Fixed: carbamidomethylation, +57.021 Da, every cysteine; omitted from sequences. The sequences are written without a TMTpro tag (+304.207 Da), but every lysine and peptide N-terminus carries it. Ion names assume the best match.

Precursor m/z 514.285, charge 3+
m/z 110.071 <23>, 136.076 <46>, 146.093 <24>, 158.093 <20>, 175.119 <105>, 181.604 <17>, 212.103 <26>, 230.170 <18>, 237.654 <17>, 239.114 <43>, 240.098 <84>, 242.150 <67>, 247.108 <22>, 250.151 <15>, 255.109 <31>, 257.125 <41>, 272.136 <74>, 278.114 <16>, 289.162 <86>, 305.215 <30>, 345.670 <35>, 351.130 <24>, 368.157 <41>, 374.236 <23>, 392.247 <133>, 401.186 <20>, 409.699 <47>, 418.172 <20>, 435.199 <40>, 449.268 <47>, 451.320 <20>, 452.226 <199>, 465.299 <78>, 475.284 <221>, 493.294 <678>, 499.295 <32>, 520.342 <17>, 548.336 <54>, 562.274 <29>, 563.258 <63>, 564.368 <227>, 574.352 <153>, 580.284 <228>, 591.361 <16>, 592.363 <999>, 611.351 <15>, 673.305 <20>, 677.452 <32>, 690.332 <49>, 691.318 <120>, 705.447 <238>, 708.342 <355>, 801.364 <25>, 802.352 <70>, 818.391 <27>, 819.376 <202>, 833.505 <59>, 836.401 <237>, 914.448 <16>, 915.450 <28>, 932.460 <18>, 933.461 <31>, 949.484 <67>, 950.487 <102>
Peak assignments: y1 +R 175.119; y2 +N 289.162; y3 +Y 452.226; y4 +Q 580.284; y5 +Q 708.342; y6 +Q 836.401; y7 +L 949.484; b1 +S 392.247; b2 +T 493.294; b3 +V 592.363; b4 +L 705.447; b5 +Q 833.505; y1-NH3 158.093; y2-NH3 272.136; y3-NH3 435.199; y4-H2O 562.274; y4-NH3 563.258; y5-NH3 691.318; y6-NH3 819.376; y7-NH3 932.460; b2-H2O 475.284; b3-H2O 574.352; a2 465.299; a3 564.368; a4 677.452; internal LQ 242.150; internal QQ 257.125; internal YN 278.114; imm Y 136.076; whole tag 305.215
Peptide: STVLQQQYNR (99%)
Intensity explained: 82%
Cleavages seen: 9 of 9
Species: Mus musculus
Observed mass: 1539.833 Da
Order not fixed by the main ion series: none

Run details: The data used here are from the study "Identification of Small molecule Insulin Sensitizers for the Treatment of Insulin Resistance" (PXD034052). Sample source (organism): Mus musculus. Conditions of this sample: multiplex: pooled TMTpro-16plex channels of mixed experimental conditions. Digested with trypsin. MS2 spectra: HCD, acquired on Orbitrap Eclipse.